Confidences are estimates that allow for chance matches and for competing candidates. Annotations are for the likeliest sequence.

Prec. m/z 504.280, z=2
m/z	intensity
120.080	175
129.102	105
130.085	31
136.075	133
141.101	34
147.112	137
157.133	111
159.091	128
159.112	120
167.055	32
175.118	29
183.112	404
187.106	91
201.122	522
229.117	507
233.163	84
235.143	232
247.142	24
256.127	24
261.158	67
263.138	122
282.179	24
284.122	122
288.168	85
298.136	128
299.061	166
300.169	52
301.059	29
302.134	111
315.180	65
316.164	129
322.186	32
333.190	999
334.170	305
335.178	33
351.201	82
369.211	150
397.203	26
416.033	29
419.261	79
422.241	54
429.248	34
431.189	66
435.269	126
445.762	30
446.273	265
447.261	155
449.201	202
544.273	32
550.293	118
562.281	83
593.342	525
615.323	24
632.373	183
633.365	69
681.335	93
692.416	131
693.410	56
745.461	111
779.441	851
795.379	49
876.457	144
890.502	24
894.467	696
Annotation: 147.112 -> y1 +K | 333.190 -> y2 +W | 446.273 -> y3 +I | 593.342 -> y4 +F | 692.416 -> y5 +V | 779.441 -> y6 +S | 894.467 -> y7 +D | 229.117 -> b2 +LD | 562.281 -> b5 +SVF | 129.102 -> y1-H2O | 130.085 -> y1-NH3 | 315.180 -> y2-H2O | 316.164 -> y2-NH3 | 429.248 -> y3-NH3 | 876.457 -> y7-H2O | 298.136 -> b3-H2O | 397.203 -> b4-H2O | 544.273 -> b5-H2O | 201.122 -> a2 | 159.112 -> internal-SV-CO | 187.106 -> internal-SV | 233.163 -> internal-FI-CO | 247.142 -> internal-VF | 261.158 -> internal-FI | 284.122 -> internal-DSV-H2O | 300.169 -> internal-IW | 302.134 -> internal-DSV | 447.261 -> internal-SVFI | 449.201 -> internal-DSVF | 120.080 -> F immonium | 159.091 -> W immonium
Top candidate: LDSVFIWK
Reliability: 99%
Modifications: none; Formula: C50H74N10O12; Explained intensity: 68%; Backbone bonds with an ion: 7 of 7; Source protein: Aldehyde dehydrogenase family 3 member B2 (ALDH3B2, P48448); Residues: 14-21; Species: Homo sapiens; Neutral mass: 1006.545 Da

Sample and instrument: Origin (species): Homo sapiens. Digestion enzyme: trypsin. Precursors were fragmented using HCD.